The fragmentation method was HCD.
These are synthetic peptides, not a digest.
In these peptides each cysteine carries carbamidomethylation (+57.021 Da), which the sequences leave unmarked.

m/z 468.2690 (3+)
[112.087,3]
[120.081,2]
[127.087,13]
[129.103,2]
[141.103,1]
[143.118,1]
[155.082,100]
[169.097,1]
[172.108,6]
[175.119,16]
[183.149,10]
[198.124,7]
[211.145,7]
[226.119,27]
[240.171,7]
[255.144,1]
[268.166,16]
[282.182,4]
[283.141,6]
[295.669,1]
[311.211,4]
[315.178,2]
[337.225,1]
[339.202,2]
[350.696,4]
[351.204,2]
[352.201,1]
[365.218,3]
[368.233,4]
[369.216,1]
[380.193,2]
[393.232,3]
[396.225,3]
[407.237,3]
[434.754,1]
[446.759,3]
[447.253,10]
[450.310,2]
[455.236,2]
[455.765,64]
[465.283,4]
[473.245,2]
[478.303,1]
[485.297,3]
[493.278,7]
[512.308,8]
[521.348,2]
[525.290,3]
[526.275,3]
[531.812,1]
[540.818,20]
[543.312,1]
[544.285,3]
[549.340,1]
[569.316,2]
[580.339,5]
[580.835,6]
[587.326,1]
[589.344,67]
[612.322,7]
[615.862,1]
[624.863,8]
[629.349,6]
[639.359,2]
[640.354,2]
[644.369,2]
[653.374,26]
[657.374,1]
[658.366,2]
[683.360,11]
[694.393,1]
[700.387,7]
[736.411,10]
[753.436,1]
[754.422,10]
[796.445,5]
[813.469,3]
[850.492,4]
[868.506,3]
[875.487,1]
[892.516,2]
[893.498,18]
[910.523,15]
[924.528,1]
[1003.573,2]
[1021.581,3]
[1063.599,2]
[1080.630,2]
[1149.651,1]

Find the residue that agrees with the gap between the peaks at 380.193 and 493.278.
The distance between the peaks is 113.085, which fits the residue mass of leucine or isoleucine (L/I), 113.084.

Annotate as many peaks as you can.
175.119 y1+, 485.297 y4+, 629.349 y6+, 315.178 y6++, 700.387 y7+, 350.696 y7++, 813.469 y8+, 407.237 y8++, 910.523 y9+, 455.765 y9++, 512.308 y10++, 1080.630 y11+, 540.818 y11++, 589.344 y12++, 393.232 y12+++, 624.863 y13++, 653.374 y14++, 155.082 b2+, 226.119 b3+, 380.193 b5+, 493.278 b6+, 525.290 y5-NH3+, 612.322 y6-NH3+, 683.360 y7-NH3+, 796.445 y8-NH3+, 892.516 y9-H2O+, 893.498 y9-NH3+, 446.759 y9-H2O++, 447.253 y9-NH3++, 1063.599 y11-NH3+, 531.812 y11-H2O++, 580.339 y12-H2O++, 580.835 y12-NH3++, 615.862 y13-H2O++, 644.369 y14-H2O++, 127.087 a2+, 198.124 a3+, 352.201 a5+, 465.283 a6+, 141.103 int AP-CO, 169.097 int AP, 183.149 int LP-CO, 211.145 int LP, 268.166 int PGL, 282.182 int PLA, 283.141 int GAPG, 339.202 int APGL, 365.218 int PGLP, 369.216 int PLAS, 478.303 int PGLPL, 549.340 int PGLPLA, 112.087 immonium R-NH3

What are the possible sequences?
PGAPGLPLASGPGRR 0.99